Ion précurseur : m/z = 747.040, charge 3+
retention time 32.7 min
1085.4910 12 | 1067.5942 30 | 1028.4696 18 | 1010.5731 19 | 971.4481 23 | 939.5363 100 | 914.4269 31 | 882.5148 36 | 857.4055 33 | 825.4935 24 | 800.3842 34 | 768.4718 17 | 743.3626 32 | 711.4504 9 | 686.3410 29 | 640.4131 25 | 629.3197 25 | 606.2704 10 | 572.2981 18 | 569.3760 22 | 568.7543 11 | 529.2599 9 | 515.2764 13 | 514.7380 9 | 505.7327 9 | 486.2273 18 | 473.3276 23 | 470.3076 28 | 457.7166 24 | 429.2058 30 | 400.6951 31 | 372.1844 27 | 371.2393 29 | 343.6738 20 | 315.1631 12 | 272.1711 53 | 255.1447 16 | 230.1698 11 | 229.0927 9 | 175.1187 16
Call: [TMT6plex]-GGGGGGGGGGGGGGGSGAGGGGAAVVVPR - secure, 99%
Elemental formula: C86[13C]4H148N33[15N]O33; Calculated monoisotopic mass: 2238.1053 Da; Explained intensity: 75%; Observed mass: 2238.098 Da
Annotated peaks: 175.1187 y1 | 272.1711 y2 | 371.2393 y3 | 470.3076 y4 | 569.3760 y5 | 640.4131 y6 | 711.4504 y7 | 768.4718 y8 | 825.4935 y9 | 882.5148 y10 | 939.5363 y11 | 1010.5731 y12 | 1067.5942 y13 | 515.2764 b5 | 572.2981 b6 | 629.3197 b7 | 686.3410 b8 | 743.3626 b9 | 800.3842 b10 | 857.4055 b11 | 914.4269 b12 | 971.4481 b13 | 1028.4696 b14 | 1085.4910 b15 | 255.1447 y2-NH3 | 229.0927 int(GGGG) | 230.1698 tag ion

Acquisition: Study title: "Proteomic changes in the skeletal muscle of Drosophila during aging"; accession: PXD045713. Sample: Drosophila melanogaster. Digestion of the proteins employed trypsin. Spectra were acquired by HCD fragmentation; the instrument was Orbitrap Fusion.